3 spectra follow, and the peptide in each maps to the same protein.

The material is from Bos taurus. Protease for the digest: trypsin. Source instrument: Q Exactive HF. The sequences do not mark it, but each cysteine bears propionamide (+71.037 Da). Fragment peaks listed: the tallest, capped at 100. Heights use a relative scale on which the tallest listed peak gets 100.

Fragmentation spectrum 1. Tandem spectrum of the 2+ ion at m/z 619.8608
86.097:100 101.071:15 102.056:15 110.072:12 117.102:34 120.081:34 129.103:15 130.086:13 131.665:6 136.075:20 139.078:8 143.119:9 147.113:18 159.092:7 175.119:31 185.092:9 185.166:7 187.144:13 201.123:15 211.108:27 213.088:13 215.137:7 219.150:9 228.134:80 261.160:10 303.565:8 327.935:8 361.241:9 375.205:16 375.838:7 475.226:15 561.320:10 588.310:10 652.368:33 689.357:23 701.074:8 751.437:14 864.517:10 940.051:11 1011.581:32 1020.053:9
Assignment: VQFLVYQTLK
Confidence in the match: 99%
Peak identities:
86.097: immonium L/I
101.071: immonium Q
120.081: immonium F
129.103: y1-H2O
130.086: y1-NH3
136.075: immonium Y
147.113: y1
187.144: internal-TL-CO
211.108: b2-NH3
215.137: internal-TL
228.134: b2
261.160: internal-FL
361.241: y3
375.205: b3
561.320: y9-H2O++
652.368: y5
751.437: y6
864.517: y7
1011.581: y8

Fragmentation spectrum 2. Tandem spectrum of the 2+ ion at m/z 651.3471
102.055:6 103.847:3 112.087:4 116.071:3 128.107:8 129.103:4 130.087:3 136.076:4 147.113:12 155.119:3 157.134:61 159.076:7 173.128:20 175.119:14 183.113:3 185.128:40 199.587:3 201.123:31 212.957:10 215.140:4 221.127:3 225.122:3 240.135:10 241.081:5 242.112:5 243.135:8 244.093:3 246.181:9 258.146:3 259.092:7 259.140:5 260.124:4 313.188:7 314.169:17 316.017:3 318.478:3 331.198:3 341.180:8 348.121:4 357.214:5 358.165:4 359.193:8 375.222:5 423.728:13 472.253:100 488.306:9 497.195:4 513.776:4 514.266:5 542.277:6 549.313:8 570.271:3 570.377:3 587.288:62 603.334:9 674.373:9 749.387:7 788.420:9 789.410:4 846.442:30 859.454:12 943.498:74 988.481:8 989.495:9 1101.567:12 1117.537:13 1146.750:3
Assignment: VTGTPPAEFVQR
Confidence in the match: 99%
Peak identities:
102.055: immonium E
112.087: immonium R-NH3
159.076: internal-TG
173.128: a2
175.119: y1
183.113: b2-H2O
201.123: b2
240.135: b3-H2O
242.112: internal-TGT-H2O
258.146: b3
260.124: internal-TGT
331.198: a4
341.180: b4-H2O
359.193: b4
423.728: y7++
472.253: y8++
513.776: y9-H2O++
514.266: y9-NH3++
542.277: y10-H2O++
549.313: y4
749.387: y6
846.442: y7
943.498: y8
1101.567: y10

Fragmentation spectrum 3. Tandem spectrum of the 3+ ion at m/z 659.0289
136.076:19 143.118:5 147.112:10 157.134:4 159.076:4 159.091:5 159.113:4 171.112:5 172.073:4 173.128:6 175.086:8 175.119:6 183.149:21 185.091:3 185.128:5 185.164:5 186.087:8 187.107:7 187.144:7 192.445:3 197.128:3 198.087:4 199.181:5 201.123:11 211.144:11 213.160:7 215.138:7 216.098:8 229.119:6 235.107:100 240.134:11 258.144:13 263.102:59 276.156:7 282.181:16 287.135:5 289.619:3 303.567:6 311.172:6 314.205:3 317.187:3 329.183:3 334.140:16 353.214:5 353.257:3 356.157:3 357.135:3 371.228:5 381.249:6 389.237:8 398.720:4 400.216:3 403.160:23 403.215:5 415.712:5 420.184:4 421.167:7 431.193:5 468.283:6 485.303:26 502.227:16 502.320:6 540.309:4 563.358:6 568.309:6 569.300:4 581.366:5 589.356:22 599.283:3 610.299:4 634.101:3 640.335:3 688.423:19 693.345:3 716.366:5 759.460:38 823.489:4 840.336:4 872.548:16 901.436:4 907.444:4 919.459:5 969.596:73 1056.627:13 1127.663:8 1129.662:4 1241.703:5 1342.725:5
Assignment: DFASVLTNASPLAVSLLEK
Confidence in the match: 99%
Peak identities:
143.118: internal-AV-CO
147.112: y1
157.134: internal-LA-CO
159.076: internal-AS
159.113: internal-SV-CO
171.112: internal-AV
173.128: internal-SL-CO
183.149: internal-PL-CO
185.091: internal-SP
185.128: internal-LA
185.164: internal-VL-CO
186.087: internal-NA
187.107: internal-SV
187.144: internal-LT-CO
197.128: internal-LT-H2O
198.087: internal-TN-H2O
201.123: internal-SL
211.144: internal-PL
213.160: internal-VL
215.138: internal-LT
216.098: internal-TN
235.107: a2
258.144: y2-H2O
263.102: b2
276.156: y2
282.181: internal-PLA
287.135: internal-TNA
311.172: internal-LTN-H2O
314.205: internal-VLT
329.183: internal-LTN
334.140: b3
371.228: y3-H2O
381.249: internal-PLAV
389.237: y3
400.216: internal-LTNA
403.160: b4-H2O
421.167: b4
468.283: internal-PLAVS
485.303: y9++
502.227: b5-H2O
502.320: y4
581.366: internal-PLAVSL
589.356: y5
688.423: y6
716.366: b7-H2O
759.460: y7
872.548: y8
901.436: b9-H2O
919.459: b9
969.596: y9
1056.627: y10
1127.663: y11
1241.703: y12

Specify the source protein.
mitogen-activated protein kinase (MAPK12, A5PJL3).

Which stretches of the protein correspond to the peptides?
VQFLVYQTLK (130-139), VTGTPPAEFVQR (241-252), DFASVLTNASPLAVSLLEK (272-290).

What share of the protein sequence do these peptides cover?
41 of 367 amino acid residues (11%).